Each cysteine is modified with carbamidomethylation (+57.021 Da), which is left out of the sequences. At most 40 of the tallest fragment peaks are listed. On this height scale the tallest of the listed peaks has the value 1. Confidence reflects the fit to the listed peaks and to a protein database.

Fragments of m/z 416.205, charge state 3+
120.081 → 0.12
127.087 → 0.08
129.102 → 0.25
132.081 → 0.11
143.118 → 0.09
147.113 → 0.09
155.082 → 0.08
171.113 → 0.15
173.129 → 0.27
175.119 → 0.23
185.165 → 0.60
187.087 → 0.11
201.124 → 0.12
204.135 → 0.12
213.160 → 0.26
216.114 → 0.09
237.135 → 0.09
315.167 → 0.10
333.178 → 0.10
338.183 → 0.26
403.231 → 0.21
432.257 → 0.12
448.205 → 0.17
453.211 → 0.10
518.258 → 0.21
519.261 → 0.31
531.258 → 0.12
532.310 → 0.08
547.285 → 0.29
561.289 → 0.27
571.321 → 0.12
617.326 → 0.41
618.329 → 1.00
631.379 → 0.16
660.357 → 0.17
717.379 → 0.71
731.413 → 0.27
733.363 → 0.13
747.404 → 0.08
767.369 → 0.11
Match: GWVHNSIDYR
Reliability: 0.90
Competing matches: none found
Modified residues: none; Molecular formula: C56H79N17O16; Monoisotopic mass: 1245.5891 Da; Intensity explained: 9%; Bonds covered: 4 of 9; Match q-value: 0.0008; Neutral mass: 1245.593 Da; Stretches of unproven order: G1-H4, N5-I7
Fragment annotation: 175.12 [y1], 338.18 [y2], 453.21 [y3], 767.37 [y6], 216.11 [a2]

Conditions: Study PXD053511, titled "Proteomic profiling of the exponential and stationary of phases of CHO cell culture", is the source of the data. Source species: Cricetulus griseus. Sample details: strain: CHO-K1GS (non-antibody producing); material: cell pellet; medium: CD FortiCHO with 4 mM L-glutamine; treatment: cycloheximide before harvest; dose: 100 µg/ml for 5 min; time: 96 h (exponential phase). Protein cleavage by trypsin. For these measurements the instrument was Orbitrap Eclipse and fragmentation was done by HCD.